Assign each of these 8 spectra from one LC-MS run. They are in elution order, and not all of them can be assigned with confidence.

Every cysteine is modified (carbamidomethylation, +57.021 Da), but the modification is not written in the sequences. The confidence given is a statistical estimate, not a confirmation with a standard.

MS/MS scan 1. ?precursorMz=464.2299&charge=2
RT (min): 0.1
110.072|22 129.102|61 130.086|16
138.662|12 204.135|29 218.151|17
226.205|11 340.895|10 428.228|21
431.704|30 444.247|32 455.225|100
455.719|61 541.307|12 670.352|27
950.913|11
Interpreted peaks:
204.135 → y2 +GK
428.228 → y4 +SH
541.307 → y5 +L
670.352 → y6 +E
129.102 → y1-H2O
130.086 → y1-NH3
455.225 → precursor-H2O(2+)
455.719 → precursor-NH3(2+)
110.072 → imm. H
Matches:
1. QEELSHGK | probable
Chemical formula: C38H62N12O15 | Mass error: -0.6 ppm | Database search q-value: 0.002

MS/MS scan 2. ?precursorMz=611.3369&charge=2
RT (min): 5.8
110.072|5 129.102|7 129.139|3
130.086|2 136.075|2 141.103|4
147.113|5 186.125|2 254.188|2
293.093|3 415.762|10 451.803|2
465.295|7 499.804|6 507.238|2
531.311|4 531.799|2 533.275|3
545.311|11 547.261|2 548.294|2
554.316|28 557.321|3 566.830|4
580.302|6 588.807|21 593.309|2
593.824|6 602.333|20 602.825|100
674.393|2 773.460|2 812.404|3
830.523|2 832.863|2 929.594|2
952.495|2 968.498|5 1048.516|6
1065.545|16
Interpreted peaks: nothing assigned
Matches: none found

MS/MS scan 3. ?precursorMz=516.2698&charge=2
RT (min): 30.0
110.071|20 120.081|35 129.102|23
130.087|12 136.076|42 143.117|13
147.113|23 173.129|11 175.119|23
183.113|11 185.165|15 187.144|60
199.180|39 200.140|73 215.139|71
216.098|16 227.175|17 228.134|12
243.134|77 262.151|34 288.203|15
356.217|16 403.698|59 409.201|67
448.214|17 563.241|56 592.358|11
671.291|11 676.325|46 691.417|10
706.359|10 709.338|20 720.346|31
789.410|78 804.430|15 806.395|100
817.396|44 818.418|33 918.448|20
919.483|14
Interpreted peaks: nothing assigned
Matches: not identified

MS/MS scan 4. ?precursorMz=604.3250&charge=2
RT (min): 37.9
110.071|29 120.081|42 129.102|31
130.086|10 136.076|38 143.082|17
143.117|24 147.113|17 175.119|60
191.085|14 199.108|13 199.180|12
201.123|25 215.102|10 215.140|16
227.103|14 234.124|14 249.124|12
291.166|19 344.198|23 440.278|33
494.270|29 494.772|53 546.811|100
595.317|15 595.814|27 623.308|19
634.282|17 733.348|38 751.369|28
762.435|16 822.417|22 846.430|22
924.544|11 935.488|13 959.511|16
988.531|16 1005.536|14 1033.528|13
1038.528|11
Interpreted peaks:
175.119 → y1 +R
634.282 → y5
733.348 → y6 +V
846.430 → y7 +I
959.511 → y8 +L
249.124 → b2 +FT
1033.528 → b9
344.198 → b3-H2O
595.317 → precursor-H2O(2+)
595.814 → precursor-NH3(2+)
120.081 → imm. F
Matches:
1. FTLIVEDQSR | favoured

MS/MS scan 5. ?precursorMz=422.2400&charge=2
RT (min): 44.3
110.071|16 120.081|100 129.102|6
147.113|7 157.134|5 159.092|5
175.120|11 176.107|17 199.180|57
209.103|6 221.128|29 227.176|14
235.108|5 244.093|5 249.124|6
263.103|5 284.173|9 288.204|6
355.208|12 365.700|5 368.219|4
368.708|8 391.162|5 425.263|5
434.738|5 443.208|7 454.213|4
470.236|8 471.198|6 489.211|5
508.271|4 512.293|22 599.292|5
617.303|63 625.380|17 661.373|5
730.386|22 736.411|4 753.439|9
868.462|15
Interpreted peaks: nothing assigned
Matches: none found
Some peaks fit a peptide that may have been co-isolated: FTFDQLSHLR, 3+, precursor 421.89. Ions: y1 175.120, b2 249.124, y2 288.204, y3 425.263, y4 512.293, y5 625.380, y6 753.439, y7 868.462

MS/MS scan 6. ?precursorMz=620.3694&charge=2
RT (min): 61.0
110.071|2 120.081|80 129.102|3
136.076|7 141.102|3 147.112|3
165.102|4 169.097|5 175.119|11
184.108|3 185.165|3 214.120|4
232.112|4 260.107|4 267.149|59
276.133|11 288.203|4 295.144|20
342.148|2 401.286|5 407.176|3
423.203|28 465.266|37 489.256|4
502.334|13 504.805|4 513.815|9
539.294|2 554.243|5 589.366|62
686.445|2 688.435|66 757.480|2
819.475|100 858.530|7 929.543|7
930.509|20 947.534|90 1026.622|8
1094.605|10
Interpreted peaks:
147.112 → y1 +K
686.445 → y6
757.480 → y7 +A
858.530 → y8 +T
1026.622 → y10 +PA
513.815 → y10(2+)
214.120 → b2 +VN
129.102 → y1-H2O
504.805 → y10-H2O(2+)
Matches:
1. VNPATALALLEK | favoured
Looks chimeric with: FFQMVSTIIR, 2+, precursor 621.34. Ions: y1 175.119, y2 288.203, b2 295.144, y3 401.286, b3 423.203, y4 502.334, b4 554.243, y5 589.366, y6 688.435, y7 819.475, y8 947.534, y9 1094.605

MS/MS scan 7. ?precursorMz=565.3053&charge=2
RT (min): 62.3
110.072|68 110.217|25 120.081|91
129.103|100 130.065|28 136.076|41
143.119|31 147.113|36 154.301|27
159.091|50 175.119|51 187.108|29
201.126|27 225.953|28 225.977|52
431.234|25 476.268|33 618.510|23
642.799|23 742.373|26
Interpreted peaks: nothing assigned
Matches: unknown

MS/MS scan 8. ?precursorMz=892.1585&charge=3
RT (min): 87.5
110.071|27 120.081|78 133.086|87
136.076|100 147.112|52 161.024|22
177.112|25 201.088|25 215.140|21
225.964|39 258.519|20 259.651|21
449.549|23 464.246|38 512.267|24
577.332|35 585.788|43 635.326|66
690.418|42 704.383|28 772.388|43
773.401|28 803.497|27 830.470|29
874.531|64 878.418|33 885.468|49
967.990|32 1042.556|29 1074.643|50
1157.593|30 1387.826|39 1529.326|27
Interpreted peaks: nothing assigned
Matches: unknown

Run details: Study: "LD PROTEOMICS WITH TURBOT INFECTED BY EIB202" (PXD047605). The specimen is from Scophthalmus maximus. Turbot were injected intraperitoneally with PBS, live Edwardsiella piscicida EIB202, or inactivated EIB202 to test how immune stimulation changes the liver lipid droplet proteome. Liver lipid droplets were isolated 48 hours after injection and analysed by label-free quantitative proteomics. The sample: material: liver lipid droplets; time: 48 hours post-injection; treatment: PBS injection (control). Enzyme: trypsin. Precursors were fragmented using HCD; instrument: Q Exactive HF.